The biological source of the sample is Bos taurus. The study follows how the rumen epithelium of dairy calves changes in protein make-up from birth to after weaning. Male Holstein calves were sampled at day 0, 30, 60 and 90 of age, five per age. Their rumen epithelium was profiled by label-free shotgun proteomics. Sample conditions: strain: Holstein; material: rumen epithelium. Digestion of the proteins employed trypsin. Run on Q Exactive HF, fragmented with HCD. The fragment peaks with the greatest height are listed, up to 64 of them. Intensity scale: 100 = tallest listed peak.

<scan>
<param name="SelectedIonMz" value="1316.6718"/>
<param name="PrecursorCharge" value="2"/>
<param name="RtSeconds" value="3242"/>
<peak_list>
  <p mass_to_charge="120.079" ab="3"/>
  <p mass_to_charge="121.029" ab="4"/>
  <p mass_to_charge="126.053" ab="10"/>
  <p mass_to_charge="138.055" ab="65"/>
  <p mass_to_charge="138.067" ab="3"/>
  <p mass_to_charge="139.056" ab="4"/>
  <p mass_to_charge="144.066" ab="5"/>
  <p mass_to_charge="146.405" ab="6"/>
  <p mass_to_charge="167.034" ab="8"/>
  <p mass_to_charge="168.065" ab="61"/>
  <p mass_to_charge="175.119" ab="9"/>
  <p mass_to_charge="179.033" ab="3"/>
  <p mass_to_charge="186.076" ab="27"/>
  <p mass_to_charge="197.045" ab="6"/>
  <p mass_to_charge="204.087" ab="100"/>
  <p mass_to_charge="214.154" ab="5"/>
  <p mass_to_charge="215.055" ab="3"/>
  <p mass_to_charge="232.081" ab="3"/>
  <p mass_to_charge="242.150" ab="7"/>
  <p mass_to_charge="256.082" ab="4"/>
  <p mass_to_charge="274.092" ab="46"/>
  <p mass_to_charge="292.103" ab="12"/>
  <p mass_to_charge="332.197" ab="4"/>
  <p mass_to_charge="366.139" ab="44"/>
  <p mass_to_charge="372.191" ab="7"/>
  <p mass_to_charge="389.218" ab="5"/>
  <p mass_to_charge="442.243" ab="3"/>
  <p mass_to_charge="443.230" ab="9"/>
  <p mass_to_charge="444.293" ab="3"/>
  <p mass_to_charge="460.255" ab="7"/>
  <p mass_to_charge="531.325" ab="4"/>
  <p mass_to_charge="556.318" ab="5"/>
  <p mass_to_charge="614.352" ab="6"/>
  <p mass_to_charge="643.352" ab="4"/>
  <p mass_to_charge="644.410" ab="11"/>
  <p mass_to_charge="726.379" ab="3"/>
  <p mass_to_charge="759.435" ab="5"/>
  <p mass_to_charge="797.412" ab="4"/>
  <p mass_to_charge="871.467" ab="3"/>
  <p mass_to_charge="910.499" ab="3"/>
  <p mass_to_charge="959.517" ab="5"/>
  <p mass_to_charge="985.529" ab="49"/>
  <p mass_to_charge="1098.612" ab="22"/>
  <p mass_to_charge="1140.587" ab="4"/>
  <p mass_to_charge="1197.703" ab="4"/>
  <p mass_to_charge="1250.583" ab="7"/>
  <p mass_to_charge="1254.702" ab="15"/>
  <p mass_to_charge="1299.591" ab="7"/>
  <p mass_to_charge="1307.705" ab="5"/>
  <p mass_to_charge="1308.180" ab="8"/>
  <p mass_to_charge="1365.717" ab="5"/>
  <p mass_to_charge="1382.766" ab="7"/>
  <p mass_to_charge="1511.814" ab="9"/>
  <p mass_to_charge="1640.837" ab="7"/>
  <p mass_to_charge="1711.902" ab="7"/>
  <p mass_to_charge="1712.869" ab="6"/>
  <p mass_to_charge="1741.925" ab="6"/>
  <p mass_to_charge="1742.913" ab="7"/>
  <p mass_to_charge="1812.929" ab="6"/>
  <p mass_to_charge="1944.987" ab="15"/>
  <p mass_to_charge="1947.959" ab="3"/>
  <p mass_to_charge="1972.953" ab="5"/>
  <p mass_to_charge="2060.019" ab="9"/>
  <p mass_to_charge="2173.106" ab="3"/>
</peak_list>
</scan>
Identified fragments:
* 120.079 = Imm-F
* 175.119 = y1+
* 214.154 = a2+
* 242.150 = b2+
* 332.197 = internal-LFA
* 372.191 = b3-NH3+
* 389.218 = b3+
* 442.243 = b4-H2O+
* 443.230 = b4-NH3+
* 444.293 = y4+
* 460.255 = b4+
* 531.325 = y5+
* 556.318 = b5-NH3+
* 643.352 = b6-NH3+
* 644.410 = y6+
* 759.435 = y7+
* 985.529 = y9+
* 1098.612 = y10+
* 1250.583 = b11+
* 1254.702 = y12+
* 1365.717 = y13-NH3+
* 1382.766 = y13+
* 1511.814 = y14+
* 1640.837 = y15+
* 1711.902 = y16+
* 1812.929 = y17+
* 1972.953 = y18+
* 2060.019 = y19+
* 2173.106 = y20+
Best candidate: QLFALSC(cam)TAEEQGVLPEDLSGVIR, probability 0.99
Mods: carbamidomethylation on C7 | Error: +2.9 ppm | Matched intensity: 32% | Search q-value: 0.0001 | From protein: Guanine nucleotide-binding protein G(i) subunit alpha-2 (GNAI2, F6RQC9) | Position in protein: 187-210 | Organism: Bos taurus | Neutral mass: 2631.329 Da